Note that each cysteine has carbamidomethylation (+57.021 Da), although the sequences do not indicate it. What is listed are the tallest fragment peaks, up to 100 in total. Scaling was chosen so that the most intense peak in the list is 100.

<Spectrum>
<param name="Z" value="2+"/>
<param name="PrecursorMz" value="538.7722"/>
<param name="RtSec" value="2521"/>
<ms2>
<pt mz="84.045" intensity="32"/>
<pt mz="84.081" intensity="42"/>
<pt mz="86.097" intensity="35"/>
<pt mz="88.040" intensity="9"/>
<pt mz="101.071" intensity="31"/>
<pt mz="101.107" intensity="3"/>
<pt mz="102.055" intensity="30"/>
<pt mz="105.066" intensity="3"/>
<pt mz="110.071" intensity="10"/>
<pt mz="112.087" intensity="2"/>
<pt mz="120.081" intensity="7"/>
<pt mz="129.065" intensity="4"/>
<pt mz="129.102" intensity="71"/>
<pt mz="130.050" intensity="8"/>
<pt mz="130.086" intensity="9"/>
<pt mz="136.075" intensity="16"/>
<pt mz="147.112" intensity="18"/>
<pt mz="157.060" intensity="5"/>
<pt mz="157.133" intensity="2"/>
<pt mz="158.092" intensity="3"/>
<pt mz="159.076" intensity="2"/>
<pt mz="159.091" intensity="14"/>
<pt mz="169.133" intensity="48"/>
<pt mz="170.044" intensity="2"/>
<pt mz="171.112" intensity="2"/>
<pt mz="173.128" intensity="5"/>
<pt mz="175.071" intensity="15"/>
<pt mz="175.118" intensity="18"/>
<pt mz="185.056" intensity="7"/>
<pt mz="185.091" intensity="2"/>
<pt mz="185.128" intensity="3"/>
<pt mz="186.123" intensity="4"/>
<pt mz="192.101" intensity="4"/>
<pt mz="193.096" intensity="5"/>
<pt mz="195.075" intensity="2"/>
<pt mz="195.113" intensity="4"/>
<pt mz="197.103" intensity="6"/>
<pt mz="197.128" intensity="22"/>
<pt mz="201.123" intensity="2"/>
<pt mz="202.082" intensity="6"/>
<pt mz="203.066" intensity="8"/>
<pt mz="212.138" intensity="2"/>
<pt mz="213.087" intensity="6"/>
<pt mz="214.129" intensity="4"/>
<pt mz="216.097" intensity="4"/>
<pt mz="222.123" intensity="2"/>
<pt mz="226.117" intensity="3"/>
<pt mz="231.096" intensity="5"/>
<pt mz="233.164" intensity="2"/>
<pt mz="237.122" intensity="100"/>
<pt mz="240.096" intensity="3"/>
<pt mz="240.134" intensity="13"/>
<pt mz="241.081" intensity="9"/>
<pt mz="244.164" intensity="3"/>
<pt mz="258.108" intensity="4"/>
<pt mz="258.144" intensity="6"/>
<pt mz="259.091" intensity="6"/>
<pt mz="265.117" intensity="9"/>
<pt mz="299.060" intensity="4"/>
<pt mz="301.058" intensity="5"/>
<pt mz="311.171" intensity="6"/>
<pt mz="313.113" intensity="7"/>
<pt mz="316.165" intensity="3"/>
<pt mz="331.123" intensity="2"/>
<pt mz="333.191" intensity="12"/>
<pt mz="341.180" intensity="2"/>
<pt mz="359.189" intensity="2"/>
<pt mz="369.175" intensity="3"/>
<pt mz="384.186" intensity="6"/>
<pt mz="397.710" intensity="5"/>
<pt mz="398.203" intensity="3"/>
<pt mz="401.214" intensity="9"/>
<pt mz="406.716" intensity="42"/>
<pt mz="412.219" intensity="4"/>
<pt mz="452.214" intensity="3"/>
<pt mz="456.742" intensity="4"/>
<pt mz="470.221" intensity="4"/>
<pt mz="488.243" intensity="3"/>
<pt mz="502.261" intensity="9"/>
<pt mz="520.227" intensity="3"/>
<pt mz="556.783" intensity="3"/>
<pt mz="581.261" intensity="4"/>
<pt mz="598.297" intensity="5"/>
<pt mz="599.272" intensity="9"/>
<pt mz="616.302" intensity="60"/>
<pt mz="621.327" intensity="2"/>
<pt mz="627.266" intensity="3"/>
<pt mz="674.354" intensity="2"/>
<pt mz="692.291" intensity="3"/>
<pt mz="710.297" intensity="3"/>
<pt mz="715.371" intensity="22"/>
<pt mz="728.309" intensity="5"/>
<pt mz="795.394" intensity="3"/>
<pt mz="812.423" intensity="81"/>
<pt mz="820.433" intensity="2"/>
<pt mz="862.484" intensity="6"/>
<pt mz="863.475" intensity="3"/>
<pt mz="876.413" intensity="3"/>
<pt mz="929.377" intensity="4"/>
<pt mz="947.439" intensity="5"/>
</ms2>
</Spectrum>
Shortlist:
1. TYPVNTPER, 99%
PTMs: none
Formula: C47H73N13O16
Precursor error: +0.0 ppm
Share of listed intensity explained: 44%
Bonds covered: 7 of 8
Protein: DnaJ homolog subfamily C member 2 (Dnajc2, P54103)
Position in protein: 568-576
Organism: Mus musculus
Neutral mass: 1075.530 Da
Order not shown by the fragments: P7-E8
Labelled peaks: 84.045 [imm E-18], 102.055 [imm E], 112.087 [imm R-17], 136.075 [imm Y], 158.092 [y_1-17], 175.118 [y_1], 237.122 [a_2], 265.117 [b_2], 311.171 [internal PVN], 384.186 [y_3-17], 397.710 [y_7-18^2], 398.203 [y_7-17^2], 401.214 [y_3], 406.716 [y_7^2], 412.219 [internal PVNT], 488.243 [y_8^2], 502.261 [y_4], 598.297 [y_5-18], 599.272 [y_5-17], 616.302 [y_5], 715.371 [y_6], 795.394 [y_7-17], 812.423 [y_7]

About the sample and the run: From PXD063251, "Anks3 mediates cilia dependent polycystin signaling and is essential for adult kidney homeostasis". The sample was prepared from Mus musculus. Recorded for this sample: strain: Pkd1 flox/flox; Pax8rtTA; TetOCre; material: primary kidney cell culture; extract: anti-Anks3 immunoprecipitate, 75 kDa gel band. Digestion protease: trypsin. Which instrument? Q Exactive Plus.